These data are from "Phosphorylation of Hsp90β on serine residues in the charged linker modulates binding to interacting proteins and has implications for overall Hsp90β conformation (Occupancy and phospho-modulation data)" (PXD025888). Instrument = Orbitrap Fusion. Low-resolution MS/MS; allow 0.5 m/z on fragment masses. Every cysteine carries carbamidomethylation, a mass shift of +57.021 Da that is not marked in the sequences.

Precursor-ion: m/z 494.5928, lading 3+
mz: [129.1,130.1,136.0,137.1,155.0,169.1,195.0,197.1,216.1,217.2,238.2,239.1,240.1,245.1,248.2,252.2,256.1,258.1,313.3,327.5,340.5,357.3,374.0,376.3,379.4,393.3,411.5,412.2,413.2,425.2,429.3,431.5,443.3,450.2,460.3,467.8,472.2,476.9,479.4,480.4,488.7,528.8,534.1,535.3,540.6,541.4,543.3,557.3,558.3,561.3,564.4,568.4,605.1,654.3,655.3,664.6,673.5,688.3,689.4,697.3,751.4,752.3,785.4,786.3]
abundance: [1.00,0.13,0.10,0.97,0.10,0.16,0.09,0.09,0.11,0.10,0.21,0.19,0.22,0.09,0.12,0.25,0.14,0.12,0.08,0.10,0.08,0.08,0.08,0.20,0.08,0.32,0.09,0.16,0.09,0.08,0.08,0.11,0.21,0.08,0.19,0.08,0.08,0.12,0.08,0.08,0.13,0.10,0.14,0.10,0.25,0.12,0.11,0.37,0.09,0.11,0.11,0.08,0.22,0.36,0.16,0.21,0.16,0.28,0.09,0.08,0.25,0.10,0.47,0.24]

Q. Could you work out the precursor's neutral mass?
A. 1480.757 Da, obtained as 3 × (m/z − 1.00728).

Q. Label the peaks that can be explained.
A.
155.0,y1
252.2,y2
412.2,y3
688.3,y5
785.4,y6
393.3,y6 2+
605.1,y10 2+
673.5,y11 2+
561.3,b5
697.3,b6
137.1,y1-H2O
256.1,b2-H2O
357.3,b3-H2O
543.3,b5-H2O
664.6,b11 2+ or y11-H2O 2+
689.4,y5 isotope
786.3,y6 isotope

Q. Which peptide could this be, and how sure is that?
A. K(+8.01)HTGEK(+8.01)PFECPK(+8.01)
Assignment confidence: 99%
Next best: none

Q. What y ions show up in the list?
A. y1, y2, y3, y5, y6, y10 and y11.

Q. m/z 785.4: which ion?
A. m/z 785.4 represents y6, namely the last 6 residues (PFECPK), charge 1+.

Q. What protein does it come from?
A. Zinc finger and BTB domain-containing protein 48 (ZBTB48, P10074), residues 312 to 323.